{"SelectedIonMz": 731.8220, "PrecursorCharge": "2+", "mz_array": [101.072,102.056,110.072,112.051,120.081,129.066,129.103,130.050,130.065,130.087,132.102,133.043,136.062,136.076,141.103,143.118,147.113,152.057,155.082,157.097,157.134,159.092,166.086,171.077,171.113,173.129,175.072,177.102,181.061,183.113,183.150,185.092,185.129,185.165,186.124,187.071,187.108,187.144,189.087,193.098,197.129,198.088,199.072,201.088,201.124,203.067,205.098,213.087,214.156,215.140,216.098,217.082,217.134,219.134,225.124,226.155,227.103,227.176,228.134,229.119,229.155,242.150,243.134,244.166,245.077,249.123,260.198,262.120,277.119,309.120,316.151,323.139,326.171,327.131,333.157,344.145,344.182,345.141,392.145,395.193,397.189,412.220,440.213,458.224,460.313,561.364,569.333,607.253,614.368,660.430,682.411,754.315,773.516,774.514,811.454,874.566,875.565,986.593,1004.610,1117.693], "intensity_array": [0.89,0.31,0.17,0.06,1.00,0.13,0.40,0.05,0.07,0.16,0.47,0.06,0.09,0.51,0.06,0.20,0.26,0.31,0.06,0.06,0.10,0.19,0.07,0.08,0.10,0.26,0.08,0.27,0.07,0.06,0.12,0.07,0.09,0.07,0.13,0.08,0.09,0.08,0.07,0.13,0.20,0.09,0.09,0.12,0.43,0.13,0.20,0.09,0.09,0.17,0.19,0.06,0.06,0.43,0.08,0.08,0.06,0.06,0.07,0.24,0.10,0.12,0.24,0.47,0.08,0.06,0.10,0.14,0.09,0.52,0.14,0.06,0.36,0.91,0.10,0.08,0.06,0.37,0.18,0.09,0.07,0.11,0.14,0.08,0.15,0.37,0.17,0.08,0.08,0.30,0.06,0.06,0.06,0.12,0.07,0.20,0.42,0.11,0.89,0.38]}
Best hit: GFGYAEFEDLDSL - uncertain, 50%
Observed mass: 1461.629 Da
Annotated peaks: y1 at 132.102, y2 at 219.134, b2 at 205.098, b3 at 262.120, y2-H2O at 201.124, y3-H2O at 316.151, b6-H2O at 607.253, b7-H2O at 754.315, a2 at 177.102, internal DLD at 344.145, internal FED at 392.145, immonium E at 102.056, immonium F at 120.081, immonium Y at 136.076

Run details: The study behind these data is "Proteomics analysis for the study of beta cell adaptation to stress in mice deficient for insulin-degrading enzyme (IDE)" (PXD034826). The sample comes from Mus musculus. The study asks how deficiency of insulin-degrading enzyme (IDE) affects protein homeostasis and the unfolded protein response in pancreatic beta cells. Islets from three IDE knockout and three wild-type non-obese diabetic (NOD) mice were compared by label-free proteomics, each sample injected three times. Sample details: strain: NOD; material: pancreatic islets. The enzyme used for digestion was trypsin. The experiment used timsTOF as its mass spectrometer. The peak lists were processed by MaxQuant, which moves fragments of known charge to their 1+ m/z.